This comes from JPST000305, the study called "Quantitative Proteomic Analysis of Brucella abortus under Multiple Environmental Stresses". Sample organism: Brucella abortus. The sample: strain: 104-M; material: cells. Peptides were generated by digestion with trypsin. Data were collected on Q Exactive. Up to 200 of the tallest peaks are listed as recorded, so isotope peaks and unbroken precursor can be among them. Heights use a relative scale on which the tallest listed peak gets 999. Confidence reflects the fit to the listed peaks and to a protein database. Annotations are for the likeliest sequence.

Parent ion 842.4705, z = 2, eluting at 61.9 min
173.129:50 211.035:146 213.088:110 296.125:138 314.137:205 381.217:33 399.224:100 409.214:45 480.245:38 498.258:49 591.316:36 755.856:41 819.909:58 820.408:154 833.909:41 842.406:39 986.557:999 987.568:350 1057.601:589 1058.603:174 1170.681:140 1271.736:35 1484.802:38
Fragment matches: {"986.557": "y10", "1057.601": "y11", "1170.681": "y12", "1271.736": "y13", "173.129": "a2", "213.088": "int. PD", "296.125": "int. PDT-H2O", "314.137": "int. PDT", "399.224": "int. PTLS", "498.258": "int. PDTIA", "987.568": "y10+i", "1058.603": "y11+i"}
Sequence: SLPDTIAPTLSGALTAR
Match confidence: 90%
Runners-up: none
Chemical formula: C73H126N20O25; Monoisotopic mass: 1682.9203 Da; Protein match: ATP-dependent RNA helicase, DEAD/DEAH box family (BruAb1_0121, Q57FP7); Residues: 2-18; Stretches of unproven order: S1-D4, P8-R17